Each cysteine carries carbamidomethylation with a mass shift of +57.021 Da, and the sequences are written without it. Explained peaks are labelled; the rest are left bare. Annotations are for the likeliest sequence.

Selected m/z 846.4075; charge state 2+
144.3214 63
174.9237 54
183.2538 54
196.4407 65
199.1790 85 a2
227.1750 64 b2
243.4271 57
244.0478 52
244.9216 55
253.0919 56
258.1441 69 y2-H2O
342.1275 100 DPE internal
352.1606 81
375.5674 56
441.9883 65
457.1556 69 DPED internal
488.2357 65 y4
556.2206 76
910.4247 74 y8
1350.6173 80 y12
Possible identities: {"LLDPEDVDVAHPDEK": "90%"}
Modifications: none
Chemical formula: C73H114N18O28
Calculated mass: 1690.8050 Da
Intensity explained: 45%
Cleavages seen: 4 of 14
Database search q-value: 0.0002
From protein: Plectin b (LOC115567390, A0A671WSJ2)
Residues: 288-302
Order not fixed by the main ion series: P4-V7, D8-H11, P12-K15

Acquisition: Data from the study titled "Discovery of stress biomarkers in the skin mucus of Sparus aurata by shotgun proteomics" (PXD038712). The sample was obtained from Sparus aurata. Gilthead seabream were exposed to mild and more intense levels of different stressors (overcrowding, repeated net-handling, hypoxia) in triplicate tanks, with four fish per tank sampled. Skin mucus proteomes were profiled by shotgun proteomics to find minimally invasive stress biomarkers and stress-related pathway changes. Sample conditions: material: skin mucus; treatment: hypoxia. Enzyme: trypsin. Data acquired on Q Exactive.